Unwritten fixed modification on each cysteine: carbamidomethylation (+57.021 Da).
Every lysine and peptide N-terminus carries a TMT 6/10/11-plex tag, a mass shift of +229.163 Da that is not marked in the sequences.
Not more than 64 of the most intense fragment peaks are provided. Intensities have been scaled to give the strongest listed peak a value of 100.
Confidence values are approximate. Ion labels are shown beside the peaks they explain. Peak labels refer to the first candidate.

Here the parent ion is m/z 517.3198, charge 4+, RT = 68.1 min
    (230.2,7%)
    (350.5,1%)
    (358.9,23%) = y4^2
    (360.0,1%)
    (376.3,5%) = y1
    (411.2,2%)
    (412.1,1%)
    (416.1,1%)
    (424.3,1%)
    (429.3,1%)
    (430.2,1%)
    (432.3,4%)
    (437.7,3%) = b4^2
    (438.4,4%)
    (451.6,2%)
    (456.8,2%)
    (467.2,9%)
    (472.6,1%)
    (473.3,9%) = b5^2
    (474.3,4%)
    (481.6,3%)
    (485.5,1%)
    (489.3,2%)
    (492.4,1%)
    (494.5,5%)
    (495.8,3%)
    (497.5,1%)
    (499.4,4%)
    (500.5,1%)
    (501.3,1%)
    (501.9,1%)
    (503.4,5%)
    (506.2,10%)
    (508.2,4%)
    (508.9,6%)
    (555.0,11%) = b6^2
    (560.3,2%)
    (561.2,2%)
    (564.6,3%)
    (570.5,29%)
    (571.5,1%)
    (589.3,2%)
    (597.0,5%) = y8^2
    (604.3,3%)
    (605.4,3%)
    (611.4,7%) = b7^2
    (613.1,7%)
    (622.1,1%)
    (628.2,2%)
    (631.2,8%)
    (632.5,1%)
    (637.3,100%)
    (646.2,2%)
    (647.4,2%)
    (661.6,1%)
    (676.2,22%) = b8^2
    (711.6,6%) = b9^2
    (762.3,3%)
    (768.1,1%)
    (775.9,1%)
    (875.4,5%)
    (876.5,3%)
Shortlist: {"GKTEAYLEAIRK": "99%"}
Modified residues: only the fixed ones; Source protein: Secretogranin-3 (SCG3, Q8WXD2); Residues: 403-414; Taxon: Homo sapiens; Measured neutral mass: 2065.250 Da; Order taken from the database: G1-E4, I10-R11

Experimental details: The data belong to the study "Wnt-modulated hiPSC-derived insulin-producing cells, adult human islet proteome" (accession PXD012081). The sample is from Homo sapiens. Sample details: run type: fraction series; material: hiPSC-derived pancreatic endocrine cells and adult pancreatic islets (mixed in TMT pool); extract: basic pH reversed-phase peptide fraction. Proteins were subjected to digestion with trypsin. Fragmentation by CID; spectra measured on Orbitrap Fusion. Low-resolution MS/MS; allow 0.5 m/z on fragment masses.